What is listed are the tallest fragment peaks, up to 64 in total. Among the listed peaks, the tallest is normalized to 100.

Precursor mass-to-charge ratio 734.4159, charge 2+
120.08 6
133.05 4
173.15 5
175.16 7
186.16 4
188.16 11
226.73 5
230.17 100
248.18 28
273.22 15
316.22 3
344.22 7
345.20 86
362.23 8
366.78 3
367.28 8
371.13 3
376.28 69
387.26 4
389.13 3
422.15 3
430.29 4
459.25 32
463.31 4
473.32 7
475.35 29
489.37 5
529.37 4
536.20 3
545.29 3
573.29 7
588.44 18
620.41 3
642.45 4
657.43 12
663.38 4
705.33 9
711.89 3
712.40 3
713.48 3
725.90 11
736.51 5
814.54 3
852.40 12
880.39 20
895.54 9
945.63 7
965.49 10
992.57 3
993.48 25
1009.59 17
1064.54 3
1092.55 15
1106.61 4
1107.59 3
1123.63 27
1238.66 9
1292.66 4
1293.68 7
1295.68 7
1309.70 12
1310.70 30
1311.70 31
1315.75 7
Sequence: [TMT6plex]-N[Deamidated]NNC[Carbamidomethyl]FLVK[TMT6plex]
How sure: very likely, 90%
Could also be: [TMT6plex]-NN[Deamidated]NC[Carbamidomethyl]FLVK[TMT6plex], long shot, 10%
Too few site-determining ions to place the modification firmly.
Modified residues: a TMT 6/10/11-plex tag on the N-terminus, deamidation on N1, carbamidomethylation on C4 and a TMT 6/10/11-plex tag on K8
Molecular formula: C59[13C]8H108N14[15N]2O18S
Error: +14.6 ppm
Matched intensity: 63%
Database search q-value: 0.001
Species: Arabidopsis thaliana
Observed mass: 1466.817 Da
Residues the ladder does not order: C4-F5
Peak labels under the best match: imm F = 120.08 | imm C(cam) = 133.05 | whole tag = 230.17 | b1 = 345.20 | y1 = 376.28 | int. NNC[Carbamidomethyl] = 389.13 | int. NC[Carbamidomethyl]F = 422.15 | b2 = 459.25 | y2 = 475.35 | int. NNC[Carbamidomethyl]F = 536.20 | a3 = 545.29 | b3 = 573.29 | y3 = 588.44 | p-NH3 2+ = 725.90 | a5 = 852.40 | b5 = 880.39 | y5 = 895.54 | a6 = 965.49 | y6-NH3 = 992.57 | b6 = 993.48 | y6 = 1009.59 | b7 = 1092.55 | y7-NH3 = 1106.61 | y7 = 1123.63

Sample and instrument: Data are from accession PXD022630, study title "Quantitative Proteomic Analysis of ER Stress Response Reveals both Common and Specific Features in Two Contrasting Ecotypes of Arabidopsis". This sample is of Arabidopsis thaliana origin. Sample details: material: whole seedlings. The proteins had been digested by trypsin. Tandem mass spectra were obtained on Q Exactive by means of HCD fragmentation.